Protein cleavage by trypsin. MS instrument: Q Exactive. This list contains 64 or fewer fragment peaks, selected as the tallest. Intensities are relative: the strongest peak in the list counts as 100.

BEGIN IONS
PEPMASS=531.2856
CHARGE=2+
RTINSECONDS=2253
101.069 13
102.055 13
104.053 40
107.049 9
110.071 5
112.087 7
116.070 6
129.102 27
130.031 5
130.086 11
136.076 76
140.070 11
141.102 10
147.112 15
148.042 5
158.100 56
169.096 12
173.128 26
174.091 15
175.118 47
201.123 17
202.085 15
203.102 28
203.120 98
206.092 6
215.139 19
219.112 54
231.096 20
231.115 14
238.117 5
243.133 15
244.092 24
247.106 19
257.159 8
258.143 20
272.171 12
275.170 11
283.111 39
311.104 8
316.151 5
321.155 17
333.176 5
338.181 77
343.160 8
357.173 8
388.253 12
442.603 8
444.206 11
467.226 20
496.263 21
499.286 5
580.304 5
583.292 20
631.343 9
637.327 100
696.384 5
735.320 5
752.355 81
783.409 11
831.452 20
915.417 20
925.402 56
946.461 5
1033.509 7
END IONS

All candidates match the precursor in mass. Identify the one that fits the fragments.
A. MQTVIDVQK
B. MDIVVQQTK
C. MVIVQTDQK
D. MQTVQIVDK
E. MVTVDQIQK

The peptide is MVTVDQIQK (E).

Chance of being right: 99%
Matched peaks:
ion	m/z
a2	203.12
imm M	104.05
y1-H2O	129.10
y7	831.45
y2-NH3	258.14
y1	147.11
b2	231.12
imm Q	101.07
y3	388.25
y2	275.17
y1-NH3	130.09
y5	631.34
y2-H2O	257.16
y4-NH3	499.29
Apparently also in the isolation window: M(ox)YDGIEYR, charge 2, m/z 531.73; its peaks: y1 175.12, b2 311.10, y2 338.18, y3 467.23, y4 580.30, y5 637.33, y6 752.36, y7 915.42